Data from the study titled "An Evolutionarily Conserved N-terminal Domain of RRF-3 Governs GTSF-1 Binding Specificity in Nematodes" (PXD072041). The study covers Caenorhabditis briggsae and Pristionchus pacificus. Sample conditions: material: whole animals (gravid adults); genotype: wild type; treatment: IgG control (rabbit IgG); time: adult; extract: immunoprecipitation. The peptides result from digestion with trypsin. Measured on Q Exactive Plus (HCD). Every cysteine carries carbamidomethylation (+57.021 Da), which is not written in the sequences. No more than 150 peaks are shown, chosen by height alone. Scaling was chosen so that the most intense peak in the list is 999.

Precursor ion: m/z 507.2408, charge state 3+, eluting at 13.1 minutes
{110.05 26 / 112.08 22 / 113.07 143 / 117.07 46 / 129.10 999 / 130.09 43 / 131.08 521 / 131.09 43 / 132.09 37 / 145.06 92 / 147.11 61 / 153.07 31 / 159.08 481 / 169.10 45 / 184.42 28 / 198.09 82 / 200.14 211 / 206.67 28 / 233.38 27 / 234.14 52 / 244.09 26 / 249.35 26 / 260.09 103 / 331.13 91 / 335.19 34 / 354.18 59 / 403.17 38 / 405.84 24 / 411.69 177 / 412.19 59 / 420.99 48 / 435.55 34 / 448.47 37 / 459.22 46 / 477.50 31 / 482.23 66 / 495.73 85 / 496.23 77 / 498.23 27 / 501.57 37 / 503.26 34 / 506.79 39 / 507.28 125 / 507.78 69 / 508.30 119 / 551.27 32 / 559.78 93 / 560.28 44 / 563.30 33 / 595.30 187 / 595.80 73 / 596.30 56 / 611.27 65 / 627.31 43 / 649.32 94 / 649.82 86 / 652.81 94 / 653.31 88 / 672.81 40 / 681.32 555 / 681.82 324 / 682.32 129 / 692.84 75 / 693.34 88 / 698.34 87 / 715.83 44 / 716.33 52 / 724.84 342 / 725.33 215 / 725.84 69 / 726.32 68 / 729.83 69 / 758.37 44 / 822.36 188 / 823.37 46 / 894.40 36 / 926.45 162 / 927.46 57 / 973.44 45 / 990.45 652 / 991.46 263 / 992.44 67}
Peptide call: ASGDAKPAPNEM[+15.9949]TSK (confidence 99%)
Elemental formula: C61H102N18O25S
Calculated mass: 1518.6984 Da
Error: +1.4 ppm
Intensity explained: 84%
Backbone bonds with an ion: 13 of 14
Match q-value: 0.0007
Protein's organism: Pristionchus pacificus
Measured neutral mass: 1518.701 Da
Assignments: 117.07 -> int(SG-CO) | 129.10 -> y1-H2O | 130.09 -> y1-NH3 | 131.08 -> a2 | 132.09 -> a2 isotope | 145.06 -> int(SG) | 147.11 -> y1 | 159.08 -> b2 | 169.10 -> int(PA) | 198.09 -> b3-H2O | 200.14 -> int(AK) | 234.14 -> y2 | 244.09 -> int(NE) | 260.09 -> int(SGD) | 331.13 -> b4 | 335.19 -> y3 | 403.17 -> y7-NH3++ | 411.69 -> y7++ | 412.19 -> y7++ isotope | 435.55 -> y12+++ | 482.23 -> y4 | 495.73 -> y9++ | 496.23 -> y9++ isotope | 551.27 -> y10-NH3++ | 559.78 -> y10++ | 560.28 -> y10++ isotope | 563.30 -> y11-CH4SO++ | 595.30 -> y11++ | 595.80 -> y11++ isotope | 596.30 -> y11++ 2nd isotope | 611.27 -> y5 | 627.31 -> b7 | 649.32 -> y13-CH4SO++ | 649.82 -> y13-CH4SO++ isotope | 652.81 -> y12++ | 653.31 -> y12++ isotope | 672.81 -> y13-NH3++ | 681.32 -> y13++ | 681.82 -> y13++ isotope | 692.84 -> y14-CH4SO++ | 693.34 -> y14-CH4SO++ isotope | 698.34 -> b8 | 715.83 -> y14-H2O++ | 716.33 -> y14-H2O++ isotope | 724.84 -> y14++ | 725.33 -> y14++ isotope | 725.84 -> y14++ 2nd isotope | 758.37 -> y7-CH4SO | 822.36 -> y7 | 823.37 -> y7 isotope | 926.45 -> y9-CH4SO | 927.46 -> y9-CH4SO isotope | 973.44 -> y9-NH3 | 990.45 -> y9 | 991.46 -> y9 isotope